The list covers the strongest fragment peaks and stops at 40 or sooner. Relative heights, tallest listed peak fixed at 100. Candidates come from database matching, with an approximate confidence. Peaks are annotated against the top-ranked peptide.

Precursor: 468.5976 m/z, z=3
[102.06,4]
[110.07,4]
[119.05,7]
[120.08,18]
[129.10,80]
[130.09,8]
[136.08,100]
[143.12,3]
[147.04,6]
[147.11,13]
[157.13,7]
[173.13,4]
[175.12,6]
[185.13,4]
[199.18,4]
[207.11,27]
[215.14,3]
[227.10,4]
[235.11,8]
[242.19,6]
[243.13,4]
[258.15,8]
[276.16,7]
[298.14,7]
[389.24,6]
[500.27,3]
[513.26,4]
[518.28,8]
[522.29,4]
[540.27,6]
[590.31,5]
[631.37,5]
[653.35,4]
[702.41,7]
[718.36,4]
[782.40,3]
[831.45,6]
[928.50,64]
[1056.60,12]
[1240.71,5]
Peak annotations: 136.08 imm(Y), 129.10 y1-H2O+, 928.50 y8+, 207.11 a2+, 147.11 y1+, 1056.60 y9+, 235.11 b2+, 258.15 y2-H2O+, 130.09 y1-NH3+, 518.28 y4+, 298.14 internal PEA, 702.41 y6+, 276.16 y2+, 157.13 internal AL-CO, 242.19 internal LK, 389.24 y3+, 831.45 y7+, 540.27 internal PEALE, 1240.71 y11+, 631.37 y5+, 227.10 internal PE, 243.13 internal LE, 653.35 internal PEALEL, 102.06 imm(E), 185.13 internal AL, 500.27 y4-H2O+, 215.14 internal LE-CO
Candidates:
1. YALKPEALELEK (99%)
Formula: C65H106N14O20; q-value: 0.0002; Protein match: Alpha N-terminal protein methyltransferase 1 (VDGE_30149, A0A444RYE9); Residues: 215-226; Organism: Verticillium dahliae

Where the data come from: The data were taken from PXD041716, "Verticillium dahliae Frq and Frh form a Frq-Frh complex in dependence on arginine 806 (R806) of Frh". The sample is from Verticillium dahliae JR2. Experimental condition: strain: JR2; material: mycelium; medium: simulated xylem medium; time: 2 days; extract: GFP pull-down eluate. Protease for the digest: trypsin. Instrument = Q Exactive HF. The peak lists were processed by MaxQuant, which moves fragments of known charge to their 1+ m/z.